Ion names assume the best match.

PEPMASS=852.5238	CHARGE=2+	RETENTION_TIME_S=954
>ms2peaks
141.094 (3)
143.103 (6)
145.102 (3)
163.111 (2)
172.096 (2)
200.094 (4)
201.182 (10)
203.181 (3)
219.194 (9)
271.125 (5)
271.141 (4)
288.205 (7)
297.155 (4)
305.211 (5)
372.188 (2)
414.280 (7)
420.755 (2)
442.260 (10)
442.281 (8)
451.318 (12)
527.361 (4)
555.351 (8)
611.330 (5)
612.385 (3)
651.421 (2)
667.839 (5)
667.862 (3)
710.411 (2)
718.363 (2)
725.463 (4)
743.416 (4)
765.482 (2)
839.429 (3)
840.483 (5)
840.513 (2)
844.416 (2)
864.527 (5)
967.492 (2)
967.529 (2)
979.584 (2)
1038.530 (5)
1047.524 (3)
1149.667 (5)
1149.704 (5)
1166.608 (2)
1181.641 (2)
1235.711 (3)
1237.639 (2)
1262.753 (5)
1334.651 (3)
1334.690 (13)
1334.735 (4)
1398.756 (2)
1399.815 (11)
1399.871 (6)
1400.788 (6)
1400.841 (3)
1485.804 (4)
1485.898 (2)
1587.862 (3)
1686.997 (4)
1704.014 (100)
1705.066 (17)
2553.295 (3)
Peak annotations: 451.318 is y1; 765.482 is y4; 979.584 is y6; 1149.667 is y8; 1262.753 is y9; 555.351 is b2; 612.385 is b3; 725.463 is b4; 840.483 is b5; 420.755 is b5²⁺; 1235.711 is b9-H2O; 414.280 is a1; 527.361 is a2; 305.211 is whole tag
Assignment: [+304.2054]-HIGIDVNSIK[+304.2054] [0.99]
PTMs: an iTRAQ 8-plex tag on the N-terminus and an iTRAQ 8-plex tag on K10 | Theoretical neutral mass: 1703.0191 Da | Precursor error: +8.2 ppm | Explained intensity: 17% | Backbone bonds with an ion: 7 of 9 | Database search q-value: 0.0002 | Precursor neutral mass: 1703.033 Da

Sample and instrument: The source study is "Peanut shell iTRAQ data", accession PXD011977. The biological source of the sample is Arachis hypogaea. Conditions of this sample: run type: fraction series; material: shell; extract: high-pH reversed-phase peptide fraction; itraq channels: mixed treatment conditions. Digestion: trypsin. The spectra were recorded on TripleTOF 5600.